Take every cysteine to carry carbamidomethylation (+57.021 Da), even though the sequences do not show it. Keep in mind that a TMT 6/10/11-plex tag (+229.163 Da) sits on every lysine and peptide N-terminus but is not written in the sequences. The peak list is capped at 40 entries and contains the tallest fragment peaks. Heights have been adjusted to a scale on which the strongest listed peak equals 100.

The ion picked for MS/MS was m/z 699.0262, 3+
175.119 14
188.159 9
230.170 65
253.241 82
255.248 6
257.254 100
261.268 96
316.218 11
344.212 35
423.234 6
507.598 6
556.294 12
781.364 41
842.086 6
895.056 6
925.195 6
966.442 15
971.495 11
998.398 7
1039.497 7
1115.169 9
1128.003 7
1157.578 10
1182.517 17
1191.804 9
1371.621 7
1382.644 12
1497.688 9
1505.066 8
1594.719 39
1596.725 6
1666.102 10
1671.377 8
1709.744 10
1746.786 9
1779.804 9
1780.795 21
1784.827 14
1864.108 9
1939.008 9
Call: NPDKSEGQPTCTFR 99%
Modified residues: only the fixed ones
Chemical formula: C83[13C]8H145N23[15N]2O29S
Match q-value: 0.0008
Taxon: Mytilus galloprovincialis
Measured neutral mass: 2094.057 Da
Order taken from the database: P2-D3, S5-E6, G7-Q8, P9-C11, T12-F13
Explained peaks:
| m/z | ion |
|---|---|
| 175.12 | y1 |
| 230.17 | cleaved tag |
| 316.22 | a1 |
| 344.21 | b1 |
| 423.23 | y3 |
| 556.29 | b3 |
| 781.36 | y6 |
| 966.44 | y8 |
| 1182.52 | y10 |

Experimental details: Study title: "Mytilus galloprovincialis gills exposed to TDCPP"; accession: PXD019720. Sample organism: Mytilus galloprovincialis. Sample conditions: run type: fraction series; material: gills; mixed conditions: control, solvent control (acetone) and TDCPP 10 µg/L at 7 and 28 days; extract: high pH reversed-phase peptide fraction; fraction: fraction 4. The protein sample was treated with trypsin for digestion. Instrument = LTQ Orbitrap Elite.